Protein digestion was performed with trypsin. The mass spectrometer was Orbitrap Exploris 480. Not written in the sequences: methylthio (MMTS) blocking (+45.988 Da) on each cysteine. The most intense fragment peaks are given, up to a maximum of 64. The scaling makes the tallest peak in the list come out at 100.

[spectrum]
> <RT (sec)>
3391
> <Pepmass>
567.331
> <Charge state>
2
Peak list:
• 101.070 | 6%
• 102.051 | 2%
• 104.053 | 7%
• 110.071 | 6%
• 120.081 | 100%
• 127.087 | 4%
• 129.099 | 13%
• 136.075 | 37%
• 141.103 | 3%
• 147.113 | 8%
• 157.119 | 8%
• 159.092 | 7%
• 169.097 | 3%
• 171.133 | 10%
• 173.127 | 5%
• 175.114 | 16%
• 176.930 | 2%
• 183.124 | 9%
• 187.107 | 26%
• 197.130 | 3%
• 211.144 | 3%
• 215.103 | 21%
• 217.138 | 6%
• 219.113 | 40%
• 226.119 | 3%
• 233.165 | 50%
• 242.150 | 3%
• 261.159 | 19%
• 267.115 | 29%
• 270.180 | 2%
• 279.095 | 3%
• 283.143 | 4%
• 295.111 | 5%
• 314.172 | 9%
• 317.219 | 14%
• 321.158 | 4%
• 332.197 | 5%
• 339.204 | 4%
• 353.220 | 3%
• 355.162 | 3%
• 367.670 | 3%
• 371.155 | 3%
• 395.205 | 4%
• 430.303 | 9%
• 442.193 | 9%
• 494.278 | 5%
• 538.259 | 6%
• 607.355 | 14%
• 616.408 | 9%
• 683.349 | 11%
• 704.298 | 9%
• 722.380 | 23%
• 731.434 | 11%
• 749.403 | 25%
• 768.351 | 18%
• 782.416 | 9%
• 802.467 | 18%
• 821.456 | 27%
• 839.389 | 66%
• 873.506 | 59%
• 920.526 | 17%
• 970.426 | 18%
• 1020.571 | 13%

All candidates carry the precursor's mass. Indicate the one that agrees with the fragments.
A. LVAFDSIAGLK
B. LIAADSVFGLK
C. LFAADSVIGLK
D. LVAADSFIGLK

Answer: C
Matched b and y ions stand at 3 for A, 3 for B, 10 for C and 4 for D.

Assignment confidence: secure, 99%
Peak identities:
ion	m/z
y1	147.113
y3	317.219
y4	430.303
y6	616.408
y7	731.434
y8	802.467
y9	873.506
y10	1020.571
b2	261.159
b3	332.197
a2	233.165
VIG internal	270.180
immonium F	120.081